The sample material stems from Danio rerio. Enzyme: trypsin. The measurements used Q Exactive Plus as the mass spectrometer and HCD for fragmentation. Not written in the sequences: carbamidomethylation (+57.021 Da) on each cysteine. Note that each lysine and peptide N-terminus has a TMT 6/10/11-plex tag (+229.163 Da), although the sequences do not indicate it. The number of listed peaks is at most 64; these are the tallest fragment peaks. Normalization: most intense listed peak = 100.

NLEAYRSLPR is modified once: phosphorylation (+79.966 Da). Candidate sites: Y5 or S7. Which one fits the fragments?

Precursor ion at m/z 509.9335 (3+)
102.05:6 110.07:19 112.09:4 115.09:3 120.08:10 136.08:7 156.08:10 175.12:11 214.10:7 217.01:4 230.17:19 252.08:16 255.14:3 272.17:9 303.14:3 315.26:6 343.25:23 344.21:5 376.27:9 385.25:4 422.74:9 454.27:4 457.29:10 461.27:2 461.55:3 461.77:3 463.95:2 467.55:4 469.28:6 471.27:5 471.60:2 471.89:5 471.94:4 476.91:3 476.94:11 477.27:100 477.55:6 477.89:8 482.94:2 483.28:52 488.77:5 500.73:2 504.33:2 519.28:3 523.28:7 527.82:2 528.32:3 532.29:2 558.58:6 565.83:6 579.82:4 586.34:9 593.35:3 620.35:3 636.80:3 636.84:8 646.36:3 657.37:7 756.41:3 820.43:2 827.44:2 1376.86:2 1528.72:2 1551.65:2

A modification at S7 accounts for b6++ at 488.77 and b5 at 820.43, whereas one at Y5 does not. The peptide is NLEAYRS[Phospho]LPR, with the modification on S7.

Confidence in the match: secure, 99%
Annotated peaks: E immonium at 102.05; R-NH3 immonium at 112.09; Y immonium at 136.08; y1 at 175.12; whole tag at 230.17; y2-NH3 at 255.14; y2 at 272.17; b1 at 344.21; y3 at 385.25; y7-H3PO4++ at 422.74; y4-H3PO4 at 454.27; b2 at 457.29; parent-H3PO4+++ at 477.27; b6++ at 488.77; b7-H3PO4++ at 523.28; b8-H3PO4++ at 579.82; b3 at 586.34; b4 at 657.37; b5 at 820.43